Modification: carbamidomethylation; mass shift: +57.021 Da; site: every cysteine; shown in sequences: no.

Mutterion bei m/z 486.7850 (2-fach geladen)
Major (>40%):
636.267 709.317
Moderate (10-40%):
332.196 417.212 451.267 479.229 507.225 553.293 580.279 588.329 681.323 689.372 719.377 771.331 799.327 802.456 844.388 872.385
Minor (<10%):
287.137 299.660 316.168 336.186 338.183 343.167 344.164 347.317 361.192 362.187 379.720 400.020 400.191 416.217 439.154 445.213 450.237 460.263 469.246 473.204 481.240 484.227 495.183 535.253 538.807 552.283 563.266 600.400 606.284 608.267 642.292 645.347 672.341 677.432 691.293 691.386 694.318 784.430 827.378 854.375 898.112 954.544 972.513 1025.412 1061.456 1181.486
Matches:
- GILTHLYR, probability 0.99
Modifications: none
Formula: C45H73N13O11
Precursor error: +0.2 ppm
Backbone bonds with an ion: 5 of 7
Protein's organism: Homo sapiens
Observed mass: 971.555 Da
Termini: one end was not made by the enzyme
Fragment assignments: 336.186 = y5-H2O++ | 338.183 = y2 | 451.267 = y3 | 588.329 = y4 | 672.341 = y5-NH3 | 689.372 = y5 | 802.456 = y6

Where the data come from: Species: Homo sapiens. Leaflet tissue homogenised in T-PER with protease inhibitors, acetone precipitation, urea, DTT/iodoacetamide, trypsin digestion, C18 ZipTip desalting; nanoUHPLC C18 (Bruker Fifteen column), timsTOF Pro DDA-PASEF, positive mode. For digestion, trypsin was used.